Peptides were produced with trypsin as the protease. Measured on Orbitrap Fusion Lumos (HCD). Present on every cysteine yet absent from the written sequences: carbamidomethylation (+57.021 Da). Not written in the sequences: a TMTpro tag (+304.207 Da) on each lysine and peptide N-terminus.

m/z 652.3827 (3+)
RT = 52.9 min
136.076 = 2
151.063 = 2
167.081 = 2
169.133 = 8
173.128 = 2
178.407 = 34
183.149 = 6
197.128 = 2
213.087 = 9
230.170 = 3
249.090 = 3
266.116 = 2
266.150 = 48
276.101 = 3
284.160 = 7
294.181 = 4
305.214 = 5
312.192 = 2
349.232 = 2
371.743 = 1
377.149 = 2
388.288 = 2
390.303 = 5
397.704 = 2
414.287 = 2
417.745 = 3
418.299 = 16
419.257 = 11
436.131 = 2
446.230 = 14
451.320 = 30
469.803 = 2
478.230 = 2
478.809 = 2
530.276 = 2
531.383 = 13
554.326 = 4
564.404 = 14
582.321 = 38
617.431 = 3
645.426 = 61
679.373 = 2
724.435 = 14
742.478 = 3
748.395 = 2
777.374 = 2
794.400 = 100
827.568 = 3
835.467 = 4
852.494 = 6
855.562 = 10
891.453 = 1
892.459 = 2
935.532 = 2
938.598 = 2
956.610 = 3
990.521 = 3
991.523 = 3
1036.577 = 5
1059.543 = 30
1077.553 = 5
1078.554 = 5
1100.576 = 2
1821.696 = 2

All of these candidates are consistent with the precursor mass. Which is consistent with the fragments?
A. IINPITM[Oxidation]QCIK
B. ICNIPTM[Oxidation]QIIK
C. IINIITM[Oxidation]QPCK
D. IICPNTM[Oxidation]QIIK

Option A. b and y ions that find a matching peak: 11 for A, 3 for B, 4 for C and 4 for D.

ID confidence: confident
Ions assigned: 294.18 = PIT-H2O internal | 305.21 = intact tag | 312.19 = PIT internal | 377.15 = TM[Oxidation]Q internal | 390.30 = a1 | 418.30 = b1 | 436.13 = M[Oxidation]QC internal | 451.32 = y1 | 531.38 = b2 | 564.40 = y2 | 617.43 = a3 | 645.43 = b3 | 724.44 = y3 | 742.48 = b4 | 827.57 = a5 | 835.47 = y4-NH3 | 852.49 = y4 | 855.56 = b5 | 935.53 = y5-CH4SO | 938.60 = b6-H2O | 956.61 = b6 | 1036.58 = y6-CH4SO | 1100.58 = y6